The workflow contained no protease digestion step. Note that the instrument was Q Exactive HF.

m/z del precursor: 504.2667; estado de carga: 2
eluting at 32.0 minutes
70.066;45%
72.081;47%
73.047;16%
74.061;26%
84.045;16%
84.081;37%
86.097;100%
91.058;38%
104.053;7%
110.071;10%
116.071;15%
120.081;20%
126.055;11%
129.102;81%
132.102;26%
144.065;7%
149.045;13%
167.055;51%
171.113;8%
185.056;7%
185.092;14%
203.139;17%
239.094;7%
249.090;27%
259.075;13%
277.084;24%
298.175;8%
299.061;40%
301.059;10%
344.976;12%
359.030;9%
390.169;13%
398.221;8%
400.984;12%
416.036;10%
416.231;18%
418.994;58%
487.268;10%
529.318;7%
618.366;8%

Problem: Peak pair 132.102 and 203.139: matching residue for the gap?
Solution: They sit 71.037 apart, and that matches alanine (A) (residue mass 71.037).

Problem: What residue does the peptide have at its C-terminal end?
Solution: Leucine or isoleucine, written L/I.

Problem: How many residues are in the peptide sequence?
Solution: Its length is 9 residues.

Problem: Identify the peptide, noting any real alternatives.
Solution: M[Oxidation]EIGMKVAL
Assignment confidence: 0.98

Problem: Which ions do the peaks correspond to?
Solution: imm V 72.081, imm E-18 84.045, imm K-17 84.081, imm L/I 86.097, imm M 104.053, y1 132.102, y2 203.139, a2 249.090, b2-18 259.075, b2 277.084, b3 390.169, internal GMKV 416.231, y6 618.366

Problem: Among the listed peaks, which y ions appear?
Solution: y1, y2 and y6.